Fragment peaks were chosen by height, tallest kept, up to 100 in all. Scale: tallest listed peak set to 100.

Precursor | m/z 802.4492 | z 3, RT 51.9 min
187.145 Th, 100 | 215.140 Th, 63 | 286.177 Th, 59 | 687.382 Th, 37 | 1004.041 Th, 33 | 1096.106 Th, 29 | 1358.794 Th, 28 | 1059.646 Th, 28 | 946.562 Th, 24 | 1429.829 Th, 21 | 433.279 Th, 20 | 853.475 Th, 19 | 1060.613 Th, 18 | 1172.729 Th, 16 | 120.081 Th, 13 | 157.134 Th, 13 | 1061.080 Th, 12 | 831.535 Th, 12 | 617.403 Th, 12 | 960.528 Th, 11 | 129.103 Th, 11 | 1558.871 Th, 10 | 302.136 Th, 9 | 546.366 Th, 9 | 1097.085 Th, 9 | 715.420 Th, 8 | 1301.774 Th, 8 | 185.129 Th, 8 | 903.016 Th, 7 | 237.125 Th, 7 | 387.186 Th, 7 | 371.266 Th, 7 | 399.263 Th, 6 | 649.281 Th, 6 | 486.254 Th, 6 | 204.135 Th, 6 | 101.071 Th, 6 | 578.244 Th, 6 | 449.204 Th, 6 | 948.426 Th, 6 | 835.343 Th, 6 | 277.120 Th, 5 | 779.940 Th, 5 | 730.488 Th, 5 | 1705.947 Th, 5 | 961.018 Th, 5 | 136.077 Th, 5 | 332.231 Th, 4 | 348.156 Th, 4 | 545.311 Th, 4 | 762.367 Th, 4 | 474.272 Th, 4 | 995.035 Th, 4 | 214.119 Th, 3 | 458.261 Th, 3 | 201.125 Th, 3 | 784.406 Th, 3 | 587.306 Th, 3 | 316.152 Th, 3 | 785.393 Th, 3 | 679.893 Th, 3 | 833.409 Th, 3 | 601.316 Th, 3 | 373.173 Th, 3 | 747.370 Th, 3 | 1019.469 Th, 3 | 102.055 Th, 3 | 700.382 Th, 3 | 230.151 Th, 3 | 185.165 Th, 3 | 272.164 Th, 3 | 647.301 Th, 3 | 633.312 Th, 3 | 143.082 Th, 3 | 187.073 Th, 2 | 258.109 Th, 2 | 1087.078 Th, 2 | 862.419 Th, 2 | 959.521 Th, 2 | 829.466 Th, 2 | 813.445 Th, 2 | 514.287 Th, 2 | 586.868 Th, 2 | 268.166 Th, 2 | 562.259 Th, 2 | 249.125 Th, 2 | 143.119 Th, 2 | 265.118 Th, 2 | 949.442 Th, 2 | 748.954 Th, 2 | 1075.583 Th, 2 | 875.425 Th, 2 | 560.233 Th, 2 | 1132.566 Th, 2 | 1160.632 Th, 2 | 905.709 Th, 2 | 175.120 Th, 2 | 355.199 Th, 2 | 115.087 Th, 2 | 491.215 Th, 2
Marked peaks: 204.135 = y2 +GK; 332.231 = y3 +K; 433.279 = y4 +T; 546.366 = y5 +I; 617.403 = y6 +A; 730.488 = y7 +L; 831.535 = y8 +T; 946.562 = y9 +D; 1059.646 = y10 +I; 1172.729 = y11 +I; 586.868 = y11^2+; 1301.774 = y12 +E; 1358.794 = y13 +G; 1429.829 = y14 +A; 715.420 = y14^2+; 1558.871 = y15 +E; 779.940 = y15^2+; 1705.947 = y16 +F; 853.475 = y16^2+; 903.016 = y17^2+ +V; 960.528 = y18^2+ +D; 1004.041 = y19^2+ +S; 1096.106 = y21^2+ +AI; 215.140 = b2 +TL; 286.177 = b3 +A; 399.263 = b4 +I; 601.316 = b6 +SD; 129.103 = y1-18; 995.035 = y19-18^2+; 268.166 = b3-18; 187.145 = a2; 371.266 = a4; 157.134 = internal-LA-28; 185.129 = internal-LA; 187.073 = internal-GE; 201.125 = internal-IS; 230.151 = internal-TK; 249.125 = internal-FE-28; 258.109 = internal-EAG; 272.164 = internal-AIS; 277.120 = internal-FE; 302.136 = internal-SDV; 316.152 = internal-ISD; 348.156 = internal-FEA; 387.186 = internal-AISD; 449.204 = internal-SDVF; 491.215 = internal-DVFE; 102.055 = imm. E; 120.081 = imm. F
Sequences that fit: {"TLAISDVFEAGEIIDTLAITKGK": 0.99}
Theoretical neutral mass: 2404.3101 Da
Share of listed intensity explained: 75%
Bonds covered: 20 of 22
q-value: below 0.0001
Measured neutral mass: 2404.326 Da
Stretches of unproven order: T1-L2, G22-K23

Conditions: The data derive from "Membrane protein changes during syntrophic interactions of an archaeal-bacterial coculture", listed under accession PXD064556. The study covers Nitratidesulfovibrio vulgaris str. Hildenborough and Methanococcus maripaludis S2. Experimental condition: material: whole cells; medium: CCMA medium, anaerobic, 37 °C; time: stationary phase. The proteins underwent trypsin digestion. These are HCD spectra acquired on Orbitrap Exploris 480.